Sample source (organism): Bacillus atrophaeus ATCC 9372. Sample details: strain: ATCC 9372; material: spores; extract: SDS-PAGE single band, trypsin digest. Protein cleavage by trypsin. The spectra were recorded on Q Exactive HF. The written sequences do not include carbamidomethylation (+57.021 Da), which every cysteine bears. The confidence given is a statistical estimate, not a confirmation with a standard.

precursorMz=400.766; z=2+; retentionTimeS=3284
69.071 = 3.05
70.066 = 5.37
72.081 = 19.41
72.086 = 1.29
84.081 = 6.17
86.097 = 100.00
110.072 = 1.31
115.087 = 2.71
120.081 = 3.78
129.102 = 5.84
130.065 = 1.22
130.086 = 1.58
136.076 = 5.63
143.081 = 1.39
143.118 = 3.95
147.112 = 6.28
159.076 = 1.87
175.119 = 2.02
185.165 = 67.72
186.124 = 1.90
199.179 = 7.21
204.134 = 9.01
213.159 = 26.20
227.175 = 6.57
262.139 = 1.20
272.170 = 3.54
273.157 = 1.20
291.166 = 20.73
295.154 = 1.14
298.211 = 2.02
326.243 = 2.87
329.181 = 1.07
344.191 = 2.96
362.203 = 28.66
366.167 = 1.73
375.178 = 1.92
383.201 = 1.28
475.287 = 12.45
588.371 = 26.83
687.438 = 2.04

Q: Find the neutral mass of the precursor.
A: 799.517 Da, i.e. (m/z − 1.00728) × 2.

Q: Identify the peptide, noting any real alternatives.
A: IVLIASGK
Match confidence: 0.99

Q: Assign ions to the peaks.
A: imm. V at 72.08, imm. K-NH3 at 84.08, imm. L/I at 86.10, y1-H2O at 129.10, y1-NH3 at 130.09, y1 at 147.11, internal AS at 159.08, a2 at 185.17, y2-H2O at 186.12, internal LI-CO at 199.18, y2 at 204.13, b2 at 213.16, internal LI at 227.18, y3-H2O at 273.16, y3 at 291.17, internal LIA at 298.21, b3 at 326.24, internal IASG at 329.18, y4-H2O at 344.19, y4 at 362.20, y5 at 475.29, y6 at 588.37, y7 at 687.44

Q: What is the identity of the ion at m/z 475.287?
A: Identity of m/z 475.287: y5 - the last 5 residues (IASGK), charge 1+.

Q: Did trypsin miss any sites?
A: Zero missed sites.